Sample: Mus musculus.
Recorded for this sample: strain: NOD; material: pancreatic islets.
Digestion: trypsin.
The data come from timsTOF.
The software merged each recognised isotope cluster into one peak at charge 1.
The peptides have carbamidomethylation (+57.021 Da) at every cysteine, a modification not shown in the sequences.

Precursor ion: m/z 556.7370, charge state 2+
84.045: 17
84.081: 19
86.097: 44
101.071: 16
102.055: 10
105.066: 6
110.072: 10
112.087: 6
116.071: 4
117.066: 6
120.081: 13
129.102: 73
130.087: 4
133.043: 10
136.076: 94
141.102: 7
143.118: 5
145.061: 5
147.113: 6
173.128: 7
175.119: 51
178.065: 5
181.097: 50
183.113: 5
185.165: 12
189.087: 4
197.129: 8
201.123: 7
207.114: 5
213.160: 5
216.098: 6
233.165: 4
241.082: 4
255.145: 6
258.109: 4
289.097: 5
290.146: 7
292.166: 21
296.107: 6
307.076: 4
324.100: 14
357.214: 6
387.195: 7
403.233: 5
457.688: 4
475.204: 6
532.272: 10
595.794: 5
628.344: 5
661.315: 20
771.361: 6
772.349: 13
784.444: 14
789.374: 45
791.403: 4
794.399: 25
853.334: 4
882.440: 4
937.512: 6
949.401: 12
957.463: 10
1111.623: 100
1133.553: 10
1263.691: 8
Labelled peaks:
175.119: y1
290.146: y2
403.233: y3
532.272: y4
661.315: y5
789.374: y6
949.401: y7
475.204: y7^2
324.100: b2
771.361: y6-H2O
772.349: y6-NH3
296.107: a2
84.045: imm E-H2O
86.097: imm L/I
101.071: imm Q
102.055: imm E
112.087: imm R-NH3
133.043: imm C(cam)
136.076: imm Y
Best match: YCQEELDR, probability 99%
Molecular formula: C45H69N13O18S
Monoisotopic mass: 1111.4604 Da
Error: -0.9 ppm
Intensity explained: 42%
Bond coverage: 7 of 7
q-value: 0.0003
Residues whose order the peaks leave open: none